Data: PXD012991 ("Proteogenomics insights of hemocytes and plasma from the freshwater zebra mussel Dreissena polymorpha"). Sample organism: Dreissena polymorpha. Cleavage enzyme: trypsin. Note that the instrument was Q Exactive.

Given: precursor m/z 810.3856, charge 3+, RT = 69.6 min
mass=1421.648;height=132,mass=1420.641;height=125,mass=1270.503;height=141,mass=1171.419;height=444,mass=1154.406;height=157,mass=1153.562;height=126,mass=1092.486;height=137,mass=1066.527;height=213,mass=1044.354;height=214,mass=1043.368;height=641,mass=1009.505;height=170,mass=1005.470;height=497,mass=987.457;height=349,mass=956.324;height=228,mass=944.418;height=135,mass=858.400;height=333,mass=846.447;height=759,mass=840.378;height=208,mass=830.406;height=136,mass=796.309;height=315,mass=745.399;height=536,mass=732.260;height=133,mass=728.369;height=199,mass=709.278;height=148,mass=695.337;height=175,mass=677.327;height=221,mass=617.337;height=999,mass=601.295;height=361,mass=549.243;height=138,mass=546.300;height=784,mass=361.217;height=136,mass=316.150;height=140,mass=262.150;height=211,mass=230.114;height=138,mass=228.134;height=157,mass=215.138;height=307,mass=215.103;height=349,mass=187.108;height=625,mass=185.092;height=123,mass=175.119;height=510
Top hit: EIDLSHYFPSSSGYTQAGQVSR
Estimated confidence: very strong
Modifications: none
Elemental formula: C106H157N29O37
Cleavages seen: 13 of 21
Neutral mass: 2428.135 Da
Assignments: 617.34 y(6)+, 546.30 y(5)+, 846.45 y(8)+, 187.11 int VS, 745.40 y(7)+, 175.12 y(1)+, 1005.47 b(8)+, 987.46 b(8)-H2O+, 858.40 b(7)+, 215.14 a(2)+, 677.33 b(6)-H2O+, 1066.53 y(10)+, 262.15 y(2)+, 728.37 y(7)-NH3+, 695.34 b(6)+, 1009.51 y(9)+, 228.13 int QV, 316.15 int DLS, 230.11 int TQ, 830.41 a(7)+, 361.22 y(3)+, 1421.65 b(13)+ M+1, 1153.56 y(11)+, 1420.64 b(13)+, 185.09 int PS